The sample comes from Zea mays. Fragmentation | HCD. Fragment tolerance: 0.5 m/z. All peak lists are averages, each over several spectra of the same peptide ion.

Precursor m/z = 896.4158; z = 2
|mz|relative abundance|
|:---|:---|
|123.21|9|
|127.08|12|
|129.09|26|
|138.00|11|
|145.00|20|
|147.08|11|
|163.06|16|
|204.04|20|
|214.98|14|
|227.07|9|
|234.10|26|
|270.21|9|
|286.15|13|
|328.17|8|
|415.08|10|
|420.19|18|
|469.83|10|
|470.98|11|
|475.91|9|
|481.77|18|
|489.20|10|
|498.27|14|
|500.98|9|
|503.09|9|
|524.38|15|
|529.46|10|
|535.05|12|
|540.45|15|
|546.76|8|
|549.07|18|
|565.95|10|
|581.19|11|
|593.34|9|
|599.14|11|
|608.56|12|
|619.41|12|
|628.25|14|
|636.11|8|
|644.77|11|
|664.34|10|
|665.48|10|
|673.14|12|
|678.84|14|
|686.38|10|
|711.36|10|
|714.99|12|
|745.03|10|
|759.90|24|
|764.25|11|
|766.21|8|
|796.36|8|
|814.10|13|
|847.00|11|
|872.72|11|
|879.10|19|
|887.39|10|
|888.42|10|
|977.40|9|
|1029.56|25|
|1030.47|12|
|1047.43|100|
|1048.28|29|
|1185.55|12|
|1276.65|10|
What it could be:
#1 VADETTKPASQEDGESK, probability 99%
Modified residues: none | Formula: C72H118N20O33 | Calculated monoisotopic mass: 1790.8170 Da | Share of listed intensity explained: 34% | Bond coverage: 10 of 16 | Order taken from the database: A2-D3, T6-K7, A9-Q11, E12-D13, G14-E15
Explained peaks: y1+ 147.08; y2+ 234.10; y4+ 420.19; y6+ 664.34; y9++ 475.91; y10+ 1047.43; y10++ 524.38; y12+ 1276.65; y16++ 847.00; b3+ 286.15; b4+ 415.08; y1-H2O+ 129.09; b5-H2O+ 498.27; p-H2O++ 887.39; y10+ isotope 1048.28